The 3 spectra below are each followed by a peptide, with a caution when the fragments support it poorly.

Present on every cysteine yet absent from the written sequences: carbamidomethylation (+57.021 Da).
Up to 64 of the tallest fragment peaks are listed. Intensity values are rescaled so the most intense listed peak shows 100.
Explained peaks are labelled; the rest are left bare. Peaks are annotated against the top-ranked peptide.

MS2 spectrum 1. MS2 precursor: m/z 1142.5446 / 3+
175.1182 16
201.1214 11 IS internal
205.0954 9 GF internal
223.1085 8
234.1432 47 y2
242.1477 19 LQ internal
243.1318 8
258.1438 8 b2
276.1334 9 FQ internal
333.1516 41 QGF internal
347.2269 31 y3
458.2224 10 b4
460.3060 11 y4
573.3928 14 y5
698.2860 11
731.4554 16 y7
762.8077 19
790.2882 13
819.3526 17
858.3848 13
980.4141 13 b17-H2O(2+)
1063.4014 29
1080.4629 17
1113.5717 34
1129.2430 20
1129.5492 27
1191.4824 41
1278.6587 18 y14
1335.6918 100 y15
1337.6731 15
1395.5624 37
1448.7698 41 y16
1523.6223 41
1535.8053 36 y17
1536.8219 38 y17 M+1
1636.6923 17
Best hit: KEAESCDCLQGFQISHSLGGGTGAGM[Oxidation]GTLLISK (confidence 90%)
Elemental formula: C142H233N41O51S3 | Intensity explained: 55% | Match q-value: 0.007 | Measured neutral mass: 3424.612 Da | Residues the ladder does not order: K1-E2, A3-E4, S5-H16, G20-M26, G27-T28, S32-K33

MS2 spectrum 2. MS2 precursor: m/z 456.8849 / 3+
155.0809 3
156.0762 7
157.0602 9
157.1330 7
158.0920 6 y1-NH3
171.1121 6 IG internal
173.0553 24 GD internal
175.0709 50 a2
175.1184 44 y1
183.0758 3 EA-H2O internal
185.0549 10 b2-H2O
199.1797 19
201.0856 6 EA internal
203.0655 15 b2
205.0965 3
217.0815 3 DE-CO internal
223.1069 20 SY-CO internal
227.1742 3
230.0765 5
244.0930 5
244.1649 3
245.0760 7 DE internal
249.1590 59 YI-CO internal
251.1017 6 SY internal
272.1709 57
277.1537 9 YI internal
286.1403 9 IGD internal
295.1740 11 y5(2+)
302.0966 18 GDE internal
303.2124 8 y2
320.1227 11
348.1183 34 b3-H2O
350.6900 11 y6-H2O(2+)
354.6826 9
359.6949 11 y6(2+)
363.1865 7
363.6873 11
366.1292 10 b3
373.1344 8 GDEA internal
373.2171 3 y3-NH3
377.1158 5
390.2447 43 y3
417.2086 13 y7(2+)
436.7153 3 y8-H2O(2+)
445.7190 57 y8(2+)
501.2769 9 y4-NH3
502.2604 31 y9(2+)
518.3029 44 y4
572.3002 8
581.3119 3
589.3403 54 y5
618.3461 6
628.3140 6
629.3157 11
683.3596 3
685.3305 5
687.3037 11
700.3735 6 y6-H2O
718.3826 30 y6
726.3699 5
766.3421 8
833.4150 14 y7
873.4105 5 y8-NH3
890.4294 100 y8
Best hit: DSYIGDEAQSKR (confidence 99%)
Elemental formula: C56H89N17O23 | Intensity explained: 78% | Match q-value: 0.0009 | Measured neutral mass: 1367.633 Da | Residues the ladder does not order: D1-S2

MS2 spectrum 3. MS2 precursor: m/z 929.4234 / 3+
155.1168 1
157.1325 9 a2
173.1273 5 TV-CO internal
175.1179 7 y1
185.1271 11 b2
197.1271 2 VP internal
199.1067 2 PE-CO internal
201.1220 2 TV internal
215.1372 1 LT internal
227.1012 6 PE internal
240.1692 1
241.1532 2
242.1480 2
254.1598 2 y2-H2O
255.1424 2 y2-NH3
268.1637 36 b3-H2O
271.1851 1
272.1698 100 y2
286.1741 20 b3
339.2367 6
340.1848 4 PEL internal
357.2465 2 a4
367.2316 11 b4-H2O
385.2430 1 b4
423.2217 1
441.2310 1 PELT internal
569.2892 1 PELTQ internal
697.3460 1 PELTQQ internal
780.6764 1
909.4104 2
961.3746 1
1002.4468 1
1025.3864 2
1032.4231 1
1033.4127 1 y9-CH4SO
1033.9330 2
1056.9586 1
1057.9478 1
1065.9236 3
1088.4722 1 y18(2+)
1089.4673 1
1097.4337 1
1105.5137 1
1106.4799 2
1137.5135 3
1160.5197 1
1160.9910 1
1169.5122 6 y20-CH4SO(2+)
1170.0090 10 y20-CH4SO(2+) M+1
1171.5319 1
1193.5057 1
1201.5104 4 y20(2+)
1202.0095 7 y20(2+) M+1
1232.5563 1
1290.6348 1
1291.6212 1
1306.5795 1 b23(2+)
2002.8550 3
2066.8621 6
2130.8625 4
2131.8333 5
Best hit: ALTVPELTQQMFDSKNM[Oxidation]M[Oxidation]AACDPR (confidence 35%); or ALTVPELTQQM[Oxidation]FDSKNM[Oxidation]MAACDPR (confidence 25%); or ALTVPELTQQM[Oxidation]FDSKNMM[Oxidation]AACDPR (confidence 25%)
Positional isomers that this scan does not fully resolve.
Measured neutral mass: 2785.248 Da

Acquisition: Proteolysis was carried out with trypsin. The measurements were made on Q Exactive.